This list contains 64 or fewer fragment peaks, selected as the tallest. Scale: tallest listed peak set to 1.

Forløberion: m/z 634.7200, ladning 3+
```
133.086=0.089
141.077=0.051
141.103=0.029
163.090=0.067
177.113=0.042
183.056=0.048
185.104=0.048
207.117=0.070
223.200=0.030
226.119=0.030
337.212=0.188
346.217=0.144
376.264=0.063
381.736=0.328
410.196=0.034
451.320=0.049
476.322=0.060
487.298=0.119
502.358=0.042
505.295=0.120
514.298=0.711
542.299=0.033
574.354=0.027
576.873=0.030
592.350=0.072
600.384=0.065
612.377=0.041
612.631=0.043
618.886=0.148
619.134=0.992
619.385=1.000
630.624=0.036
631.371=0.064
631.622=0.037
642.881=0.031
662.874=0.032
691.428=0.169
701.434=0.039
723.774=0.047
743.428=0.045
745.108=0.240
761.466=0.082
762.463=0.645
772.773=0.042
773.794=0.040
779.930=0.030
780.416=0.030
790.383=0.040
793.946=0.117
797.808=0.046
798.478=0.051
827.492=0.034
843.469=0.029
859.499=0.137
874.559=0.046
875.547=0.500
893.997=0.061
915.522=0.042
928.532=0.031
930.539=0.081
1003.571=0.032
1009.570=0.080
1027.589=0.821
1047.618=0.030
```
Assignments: 487.298 y5; 600.384 y6 +L; 701.434 y7 +T; 859.499 y9 +GT; 930.539 y10 +A; 1027.589 y11 +P; 514.298 y11(2+); 592.350 b3 +(itraq8)-SVT; 691.428 b4 +V; 762.463 b5 +A; 875.547 b6 +I; 1009.570 y11-H2O; 505.295 y11-H2O(2+); 574.354 b3-H2O; 226.119 internal-PAG
Peptide: (itraq8)-SVTVAIPAGTTLGVVGR
Confidence in the match: 99%
Competing matches: none
Mods: an iTRAQ 8-plex tag on the N-terminus | Molecular formula: C77[13C]7H148N23[15N]O25 | Error: +6.8 ppm | Bonds covered: 9 of 16 | Source protein: Uncharacterized protein (PHATR_18693, B5Y5C9) | Residues: 1107-1123 | Species: Phaeodactylum tricornutum | Observed mass: 1901.138 Da | Stretches of unproven order: S1-T3, G9-T10, G13-R17

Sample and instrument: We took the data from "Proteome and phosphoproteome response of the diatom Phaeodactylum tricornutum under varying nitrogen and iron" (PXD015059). The sample derives from Phaeodactylum tricornutum. Recorded for this sample: material: cells. Proteins were digested with trypsin. Recorded on LTQ Orbitrap Velos.